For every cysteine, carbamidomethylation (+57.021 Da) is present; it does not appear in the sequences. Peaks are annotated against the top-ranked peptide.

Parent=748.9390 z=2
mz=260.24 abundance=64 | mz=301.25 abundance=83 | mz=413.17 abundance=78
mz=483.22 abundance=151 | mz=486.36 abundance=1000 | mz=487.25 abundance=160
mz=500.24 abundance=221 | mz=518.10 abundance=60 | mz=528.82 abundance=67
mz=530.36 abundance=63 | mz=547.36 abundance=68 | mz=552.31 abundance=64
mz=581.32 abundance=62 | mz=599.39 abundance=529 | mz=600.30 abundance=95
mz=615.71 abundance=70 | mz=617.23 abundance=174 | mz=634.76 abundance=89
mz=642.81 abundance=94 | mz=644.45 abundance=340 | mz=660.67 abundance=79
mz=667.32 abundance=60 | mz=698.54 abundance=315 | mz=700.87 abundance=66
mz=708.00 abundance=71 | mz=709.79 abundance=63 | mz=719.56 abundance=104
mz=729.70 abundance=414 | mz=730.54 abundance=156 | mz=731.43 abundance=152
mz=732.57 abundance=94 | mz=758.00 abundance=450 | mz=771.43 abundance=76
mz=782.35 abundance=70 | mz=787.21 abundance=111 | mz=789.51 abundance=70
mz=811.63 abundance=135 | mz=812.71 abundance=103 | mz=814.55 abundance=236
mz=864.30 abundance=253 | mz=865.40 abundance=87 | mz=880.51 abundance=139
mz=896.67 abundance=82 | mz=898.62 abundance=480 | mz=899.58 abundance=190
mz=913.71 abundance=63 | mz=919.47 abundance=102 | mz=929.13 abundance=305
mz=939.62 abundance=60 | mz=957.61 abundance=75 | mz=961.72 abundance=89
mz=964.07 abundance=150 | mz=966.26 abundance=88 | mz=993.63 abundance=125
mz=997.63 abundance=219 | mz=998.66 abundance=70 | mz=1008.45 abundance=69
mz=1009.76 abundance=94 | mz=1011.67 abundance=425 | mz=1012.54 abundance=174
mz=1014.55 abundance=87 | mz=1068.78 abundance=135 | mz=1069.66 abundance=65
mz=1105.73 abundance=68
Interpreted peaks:
y_2 +LK	260.24
y_4 +PE	486.36
y_6 +VL	698.54
y_7 +L	811.63
y_8 +S	898.62
y_9 +V	997.63
y_10 +A	1068.78
b_4	301.25
b_6 +QA	500.24
b_11	1011.67
b_6-NH3	483.22
b_10-H2O	880.51
b_11-H2O	993.63
a_9	771.43
b_7 or y_5	599.39
y_4+i	487.25
y_8+i	899.58
y_9+i	998.66
b_11+i	1012.54
y_10+i	1069.66
What it could be:
1. TGAAQAVSLVLPELK, high
Modifications: none | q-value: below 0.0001 | Residues the ladder does not order: T1-A4, V10-L11, P12-E13, L14-K15

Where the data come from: Sample origin: Cutibacterium granulosum DSM 20700. Peptides were generated by digestion with trypsin. How were the spectra acquired? On Orbitrap Fusion Lumos, using CID. Low-resolution MS/MS; allow 0.5 m/z on fragment masses.